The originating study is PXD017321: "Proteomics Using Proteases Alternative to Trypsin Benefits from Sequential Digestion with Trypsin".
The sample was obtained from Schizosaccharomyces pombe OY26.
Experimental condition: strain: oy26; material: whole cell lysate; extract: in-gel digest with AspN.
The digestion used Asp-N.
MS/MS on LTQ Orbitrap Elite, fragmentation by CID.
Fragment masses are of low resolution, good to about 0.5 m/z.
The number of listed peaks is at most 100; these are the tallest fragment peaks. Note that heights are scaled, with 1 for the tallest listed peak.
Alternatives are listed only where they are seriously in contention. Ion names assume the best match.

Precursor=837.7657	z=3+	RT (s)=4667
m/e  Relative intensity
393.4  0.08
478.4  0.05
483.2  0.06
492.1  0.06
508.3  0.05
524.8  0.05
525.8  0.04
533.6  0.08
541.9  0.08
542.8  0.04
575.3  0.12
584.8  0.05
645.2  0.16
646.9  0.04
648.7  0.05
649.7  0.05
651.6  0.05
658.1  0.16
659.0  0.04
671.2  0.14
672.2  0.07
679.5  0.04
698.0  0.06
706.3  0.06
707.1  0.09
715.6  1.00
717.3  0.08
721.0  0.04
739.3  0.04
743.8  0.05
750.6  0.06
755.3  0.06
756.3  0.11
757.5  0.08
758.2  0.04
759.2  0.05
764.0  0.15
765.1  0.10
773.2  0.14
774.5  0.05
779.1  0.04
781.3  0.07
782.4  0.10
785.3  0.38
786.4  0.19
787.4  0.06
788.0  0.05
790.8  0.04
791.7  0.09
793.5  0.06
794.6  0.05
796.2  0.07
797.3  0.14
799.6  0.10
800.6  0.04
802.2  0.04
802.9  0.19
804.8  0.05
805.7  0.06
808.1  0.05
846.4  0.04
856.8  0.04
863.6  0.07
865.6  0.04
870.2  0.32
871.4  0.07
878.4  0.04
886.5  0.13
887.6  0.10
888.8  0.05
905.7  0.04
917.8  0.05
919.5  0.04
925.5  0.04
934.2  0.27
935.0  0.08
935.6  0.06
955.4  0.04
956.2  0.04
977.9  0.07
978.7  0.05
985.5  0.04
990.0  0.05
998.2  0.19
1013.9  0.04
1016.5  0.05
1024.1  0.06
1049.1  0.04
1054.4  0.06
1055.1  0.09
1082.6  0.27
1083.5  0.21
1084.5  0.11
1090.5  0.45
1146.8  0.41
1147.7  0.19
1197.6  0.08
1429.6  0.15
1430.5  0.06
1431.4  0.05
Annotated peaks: 645.2 [y6] | 773.2 [y7 +Q] | 886.5 [y8 +I] | 985.5 [y9 +V] | 1082.6 [y10 +P] | 541.9 [y10(2+)] | 1197.6 [y11 +D] | 799.6 [y21(3+)] | 508.3 [b4] | 671.2 [b5 +Y] | 785.3 [b6 +N] | 658.1 [b11(2+)] | 1429.6 [b12 +D] | 715.6 [b12(2+)] | 764.0 [b13(2+) +P] | 870.2 [b15(2+) +VI] | 934.2 [b16(2+) +Q] | 998.2 [b17(2+) +K] | 1090.5 [b19(2+) +LA] | 1146.8 [b20(2+) +L] | 802.9 [b21(3+) +N] | 672.2 [b5 M+1] | 786.4 [b6 M+1] | 1083.5 [y10 M+1] | 1430.5 [b12 M+1]
Peptide: DRVHYNPTTTEDPVIQKLALNS 0.99
Mods: none
Chemical formula: C109H175N31O37
Precursor mass error: -0.5 ppm
Explained intensity: 54%
Bond coverage: 14 of 21
Organism: Schizosaccharomyces pombe
Precursor neutral mass: 2510.275 Da